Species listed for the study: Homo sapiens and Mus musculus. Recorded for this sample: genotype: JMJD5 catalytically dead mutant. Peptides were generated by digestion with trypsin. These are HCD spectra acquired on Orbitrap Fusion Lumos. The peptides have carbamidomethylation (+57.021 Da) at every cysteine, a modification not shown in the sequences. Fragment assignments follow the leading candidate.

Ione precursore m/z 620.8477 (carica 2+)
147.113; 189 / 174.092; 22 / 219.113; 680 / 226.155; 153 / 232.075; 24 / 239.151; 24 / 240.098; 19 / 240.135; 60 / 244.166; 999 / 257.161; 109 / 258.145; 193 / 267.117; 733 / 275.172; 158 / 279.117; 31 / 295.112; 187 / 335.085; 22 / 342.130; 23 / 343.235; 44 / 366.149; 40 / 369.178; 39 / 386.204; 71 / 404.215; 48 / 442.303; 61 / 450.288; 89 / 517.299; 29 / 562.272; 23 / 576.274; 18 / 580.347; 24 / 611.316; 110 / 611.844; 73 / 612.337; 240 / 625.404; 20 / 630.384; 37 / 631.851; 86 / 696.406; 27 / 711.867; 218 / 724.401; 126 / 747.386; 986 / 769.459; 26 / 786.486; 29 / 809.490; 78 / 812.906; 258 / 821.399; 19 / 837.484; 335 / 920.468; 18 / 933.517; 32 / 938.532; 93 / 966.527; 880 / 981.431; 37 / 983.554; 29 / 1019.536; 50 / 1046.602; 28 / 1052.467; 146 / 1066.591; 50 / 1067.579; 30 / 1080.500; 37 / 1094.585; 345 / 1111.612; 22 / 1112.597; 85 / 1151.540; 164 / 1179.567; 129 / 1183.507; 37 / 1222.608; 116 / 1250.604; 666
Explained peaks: 147.113 [y1], 257.161 [y2-H2O], 258.145 [y2-NH3], 275.172 [y2], 342.130 [b3], 386.204 [y3-H2O], 404.215 [y3], 450.288 [y7++], 517.299 [y4], 611.316 [b5], 611.844 [p-H2O++], 612.337 [p-NH3++], 630.384 [y5], 696.406 [a6], 724.401 [b6], 769.459 [y6-NH3], 786.486 [y6], 809.490 [a7], 837.484 [b7], 938.532 [a8], 966.527 [b8], 1066.591 [a9], 1094.585 [b9]
Peptide candidates:
1) [-17.0265]-QTELRLLEQK (0.99)
PTMs: cyclisation to pyroglutamate on the N-terminus | Formula: C54H93N15O18 | Precursor error: -1.2 ppm | Explained intensity: 34% | Backbone bonds with an ion: 7 of 9 | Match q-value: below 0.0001 | Observed mass: 1239.681 Da